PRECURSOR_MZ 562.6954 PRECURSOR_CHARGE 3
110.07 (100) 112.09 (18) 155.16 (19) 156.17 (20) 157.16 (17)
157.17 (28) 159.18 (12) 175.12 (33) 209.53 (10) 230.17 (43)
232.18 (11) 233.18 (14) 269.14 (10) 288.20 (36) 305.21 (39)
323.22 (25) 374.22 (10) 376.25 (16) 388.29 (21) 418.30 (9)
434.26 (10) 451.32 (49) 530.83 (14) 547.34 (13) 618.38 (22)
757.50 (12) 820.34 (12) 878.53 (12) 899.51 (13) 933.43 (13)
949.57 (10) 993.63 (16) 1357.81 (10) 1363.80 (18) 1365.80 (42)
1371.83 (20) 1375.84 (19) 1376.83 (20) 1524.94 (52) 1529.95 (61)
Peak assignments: {"451.32": "y1 +K[TMTpro]", "878.53": "y5", "376.25": "b1 +[TMTpro]-A", "993.63": "b4 +K[TMTpro]AN", "618.38": "b6++ +LE", "305.21": "cleaved tag"}
Shortlist:
#1 [TMTpro]-AK[TMTpro]ANLEK[TMTpro], good, 90%
PTMs: a TMTpro tag on the N-terminus, a TMTpro tag on K2 and a TMTpro tag on K7
Precursor error: -0.8 ppm
Share of listed intensity explained: 17%
Cleavages seen: 4 of 6
Residues the ladder does not order: A3-N4, L5-E6

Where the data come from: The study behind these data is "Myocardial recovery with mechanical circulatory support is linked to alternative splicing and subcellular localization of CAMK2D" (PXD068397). The specimen is from Homo sapiens. Digestion was done with trypsin. For these measurements the instrument was Q Exactive HF-X. Fragments with a clear isotope pattern were recalculated as singly charged ions.